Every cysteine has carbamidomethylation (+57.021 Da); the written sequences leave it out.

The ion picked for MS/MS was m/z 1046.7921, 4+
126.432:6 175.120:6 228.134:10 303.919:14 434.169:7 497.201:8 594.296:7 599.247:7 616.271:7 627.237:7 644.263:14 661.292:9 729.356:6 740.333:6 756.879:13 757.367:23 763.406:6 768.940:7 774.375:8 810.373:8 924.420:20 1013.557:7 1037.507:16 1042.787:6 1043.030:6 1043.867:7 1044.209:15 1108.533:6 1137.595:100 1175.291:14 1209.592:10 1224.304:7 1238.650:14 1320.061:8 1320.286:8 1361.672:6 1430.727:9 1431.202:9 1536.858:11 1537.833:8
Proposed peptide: LNDGNFIPALGFGTYKPEEVNENKPLEAIHLALEAGFR
Reliability: 0.90
Formula: C191H291N49O57 | Share of listed intensity explained: 54% | Backbone bonds with an ion: 10 of 37 | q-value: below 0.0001 | Organism: Mus musculus
Labelled peaks: [(175.120, "y(1)"), (763.406, "y(7)"), (1013.557, "y(9)"), (1536.858, "y(14)"), (768.940, "y(14)++"), (1238.650, "y(22)++"), (1043.867, "y(28)+++"), (1137.595, "y(31)+++"), (1175.291, "y(32)+++"), (1224.304, "y(33)+++"), (228.134, "b(2)"), (661.292, "b(6)"), (774.375, "b(7)"), (497.201, "b(5)-NH3"), (644.263, "b(6)-NH3"), (434.169, "internal-DGNF"), (1044.209, "y(28)+++ M+1")]

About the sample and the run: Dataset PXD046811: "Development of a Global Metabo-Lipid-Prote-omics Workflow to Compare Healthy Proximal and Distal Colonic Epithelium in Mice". In terms of species, the sample is from Mus musculus. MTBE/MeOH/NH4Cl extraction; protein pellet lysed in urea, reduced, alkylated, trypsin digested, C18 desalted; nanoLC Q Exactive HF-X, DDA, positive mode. Sample conditions: genotype: wild type; health: healthy. The proteins were cleaved with trypsin. Mass spectrometer: Q Exactive HF-X. Fragmentation method: HCD.